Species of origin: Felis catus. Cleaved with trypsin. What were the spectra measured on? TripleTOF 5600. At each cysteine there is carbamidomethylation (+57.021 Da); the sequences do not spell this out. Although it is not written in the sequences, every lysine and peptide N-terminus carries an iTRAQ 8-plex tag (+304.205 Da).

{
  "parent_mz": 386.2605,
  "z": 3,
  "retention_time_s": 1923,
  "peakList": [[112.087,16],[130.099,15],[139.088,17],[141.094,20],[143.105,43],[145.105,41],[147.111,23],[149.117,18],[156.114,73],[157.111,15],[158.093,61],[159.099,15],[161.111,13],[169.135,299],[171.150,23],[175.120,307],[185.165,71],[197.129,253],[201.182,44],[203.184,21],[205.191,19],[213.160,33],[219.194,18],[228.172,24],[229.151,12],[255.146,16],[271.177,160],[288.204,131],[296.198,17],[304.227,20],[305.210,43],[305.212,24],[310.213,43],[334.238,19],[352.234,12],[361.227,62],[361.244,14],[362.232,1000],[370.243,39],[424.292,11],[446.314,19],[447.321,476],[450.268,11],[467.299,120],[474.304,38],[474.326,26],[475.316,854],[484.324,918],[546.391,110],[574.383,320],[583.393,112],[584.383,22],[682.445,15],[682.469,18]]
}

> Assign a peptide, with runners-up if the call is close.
{"GLVVPVIR": 0.99}

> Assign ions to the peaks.
imm(R-NH3) = 112.087, y1-NH3+ = 158.093, VP-CO internal = 169.135, y1+ = 175.120, LV-CO internal = 185.165, VP internal = 197.129, LV internal = 213.160, y2-NH3+ = 271.177, y2+ = 288.204, VVP internal = 296.198, cleaved tag = 305.212, PVI internal = 310.213, a1+ = 334.238, b1+ = 362.232, y3-NH3+ = 370.243, a2+ = 447.321, y4-NH3+ = 467.299, b2+ = 475.316, y4+ = 484.324, a3+ = 546.391, b3+ = 574.383, y5+ = 583.393, y6+ = 682.469

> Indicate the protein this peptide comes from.
Dihydrolipoyllysine-residue succinyltransferase component of 2-oxoglutarate dehydrogenase complex, mitochondrial (DLST, A0ABI8ACZ6), residues 332 to 339.